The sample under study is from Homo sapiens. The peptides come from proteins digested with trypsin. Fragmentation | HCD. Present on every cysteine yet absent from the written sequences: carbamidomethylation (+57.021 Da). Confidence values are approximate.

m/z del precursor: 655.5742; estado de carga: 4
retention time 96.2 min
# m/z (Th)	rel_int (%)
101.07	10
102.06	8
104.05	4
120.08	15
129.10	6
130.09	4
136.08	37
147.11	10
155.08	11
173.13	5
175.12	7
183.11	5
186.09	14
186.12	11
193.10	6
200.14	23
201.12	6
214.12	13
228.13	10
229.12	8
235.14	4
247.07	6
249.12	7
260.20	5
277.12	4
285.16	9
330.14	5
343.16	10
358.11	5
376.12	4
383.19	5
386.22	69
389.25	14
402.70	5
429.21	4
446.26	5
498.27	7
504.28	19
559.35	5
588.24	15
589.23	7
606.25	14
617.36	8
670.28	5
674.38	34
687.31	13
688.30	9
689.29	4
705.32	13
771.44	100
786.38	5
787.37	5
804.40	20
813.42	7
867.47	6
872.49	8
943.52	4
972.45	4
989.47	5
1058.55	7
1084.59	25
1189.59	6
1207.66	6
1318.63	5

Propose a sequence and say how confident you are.
EFSNQVVGQVNVEMDATPGIDLTR 99%

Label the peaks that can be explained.
771.44,y7+
386.22,y7++
674.38,y6+
200.14,int QV-CO
804.40,b7+
504.28,y4+
120.08,imm(F)
588.24,b5-H2O+
186.09,int GQ
389.25,y3+
606.25,b5+
705.32,b6+
214.12,int VN
687.31,b6-H2O+
155.08,int PG
186.12,y3-H2O++
101.07,imm(Q)
228.13,int QV
343.16,int NVE
688.30,b6-NH3+
285.16,int VGQ
617.36,y5+
102.06,a1+
872.49,y8+
229.12,int VE
249.12,a2+
1058.55,y10+
175.12,y1+
201.12,int VE-CO
247.07,int MD
1189.59,y11+
358.11,int EMD-H2O
989.47,b9+
330.14,int SNQ
383.19,int PGID
786.38,b7-H2O+
787.37,b7-NH3+
1318.63,y12+
277.12,b2+
972.45,b9-NH3+
104.05,imm(M)
429.21,int SNQV
376.12,int EMD
943.52,y9+

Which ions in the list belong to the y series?
y1, y3, y4, y5, y6, y7, y8, y9, y10, y11 and y12.